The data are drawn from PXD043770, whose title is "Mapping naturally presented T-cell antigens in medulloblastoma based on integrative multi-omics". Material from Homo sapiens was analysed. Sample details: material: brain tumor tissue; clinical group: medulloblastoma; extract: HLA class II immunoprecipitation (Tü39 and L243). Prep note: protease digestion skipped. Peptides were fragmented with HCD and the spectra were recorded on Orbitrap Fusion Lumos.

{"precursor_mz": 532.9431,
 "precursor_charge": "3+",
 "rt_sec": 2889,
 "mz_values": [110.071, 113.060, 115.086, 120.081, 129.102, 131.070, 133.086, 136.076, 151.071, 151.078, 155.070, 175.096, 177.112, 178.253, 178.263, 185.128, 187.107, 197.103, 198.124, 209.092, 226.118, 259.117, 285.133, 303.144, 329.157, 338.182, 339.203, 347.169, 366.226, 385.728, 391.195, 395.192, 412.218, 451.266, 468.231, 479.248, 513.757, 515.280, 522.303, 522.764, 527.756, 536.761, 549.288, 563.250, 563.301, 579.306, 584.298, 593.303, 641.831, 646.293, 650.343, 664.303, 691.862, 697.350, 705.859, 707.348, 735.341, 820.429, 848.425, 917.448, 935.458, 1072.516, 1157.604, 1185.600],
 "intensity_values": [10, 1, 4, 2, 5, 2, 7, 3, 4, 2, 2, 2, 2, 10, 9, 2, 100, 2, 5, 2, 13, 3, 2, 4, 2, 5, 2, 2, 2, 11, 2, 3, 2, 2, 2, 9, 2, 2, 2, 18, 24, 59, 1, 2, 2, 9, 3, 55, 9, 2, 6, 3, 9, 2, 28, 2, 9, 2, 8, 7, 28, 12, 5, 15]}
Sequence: DGRAYTAISHIPQPA
Reliability: very high, 99%
Competing matches: none in contention
Molecular formula: C70H109N21O22; Monoisotopic mass: 1595.8056 Da; Precursor mass error: +1.2 ppm; Explained intensity: 75%; Bond coverage: 9 of 14; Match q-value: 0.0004; Source protein: Nidogen-2 (NID2, Q14112); Taxon: Homo sapiens; Precursor neutral mass: 1595.807 Da; Order taken from the database: D1-R3, A4-T6, P14-A15
Fragment assignments: 187.11 (y2) | 536.76 (b10²⁺) | 593.30 (b11²⁺) | 705.86 (b13²⁺) | 935.46 (b9) | 527.76 (b10-H2O²⁺) | 1185.60 (b11) | 226.12 (internal PQ) | 1072.52 (b10) | 110.07 (Imm-H) | 641.83 (b12²⁺) | 735.34 (b7) | 848.43 (b8) | 917.45 (b9-H2O) | 1157.60 (a11) | 198.12 (internal PQ-CO) | 338.18 (internal ISH) | 584.30 (b11-H2O²⁺) | 664.30 (b6) | 395.19 (y4-NH3) | 136.08 (Imm-Y) | 468.23 (b9²⁺) | 451.27 (internal ISHI) | 820.43 (a8) | 697.35 (b13-NH3²⁺) | 646.29 (b6-H2O) | 339.20 (internal IPQ) | 412.22 (y4) | 707.35 (a7) | 329.16 (b3) | 185.13 (internal AI)